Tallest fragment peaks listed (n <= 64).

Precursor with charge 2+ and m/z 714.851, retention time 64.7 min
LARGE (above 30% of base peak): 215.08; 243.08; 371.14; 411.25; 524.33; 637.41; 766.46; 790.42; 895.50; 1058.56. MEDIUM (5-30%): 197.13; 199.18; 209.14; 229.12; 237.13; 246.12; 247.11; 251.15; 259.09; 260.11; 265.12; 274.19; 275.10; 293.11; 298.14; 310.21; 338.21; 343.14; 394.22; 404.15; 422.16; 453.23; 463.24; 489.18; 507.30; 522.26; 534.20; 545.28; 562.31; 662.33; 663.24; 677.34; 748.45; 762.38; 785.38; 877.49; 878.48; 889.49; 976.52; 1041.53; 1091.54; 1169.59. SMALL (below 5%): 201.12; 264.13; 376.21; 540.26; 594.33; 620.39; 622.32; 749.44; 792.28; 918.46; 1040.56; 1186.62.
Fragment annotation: {"215.08": "a2", "371.14": "b3", "895.50": "y7", "766.46": "y6", "1058.56": "y8", "243.08": "b2", "411.25": "y3", "524.33": "y4", "637.41": "y5", "293.11": "int. YE", "394.22": "y3-NH3", "274.19": "y2", "877.49": "y7-H2O", "534.20": "b4", "237.13": "int. HV", "422.16": "int. YEE", "343.14": "a3", "878.48": "y7-NH3", "404.15": "int. YEE-H2O", "251.15": "int. LH", "259.09": "int. EE", "1169.59": "y9-NH3", "209.14": "int. HV-CO", "748.45": "y6-H2O", "663.24": "b5", "275.10": "int. YE-H2O", "1041.53": "y8-NH3", "265.12": "int. YE-CO", "507.30": "y4-NH3", "1186.62": "y9", "620.39": "y5-NH3", "792.28": "b6"}
Assignment: C[+39.9949]VQYEELLHVR, 0.75; else none of these, 0.25

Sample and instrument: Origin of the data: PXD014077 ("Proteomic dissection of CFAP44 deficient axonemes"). The sample was prepared from Leishmania mexicana MHOM/GT/2001/U1103. The sample: strain: MHOM/GT/2001/U1103 Cas9 T7; material: flagellar skeletons (axonemes) of promastigotes; genotype: parental (Cas9 T7); extract: detergent- and salt-insoluble flagellar skeleton fraction. Digest: trypsin. Precursors were fragmented using HCD; instrument: Q Exactive.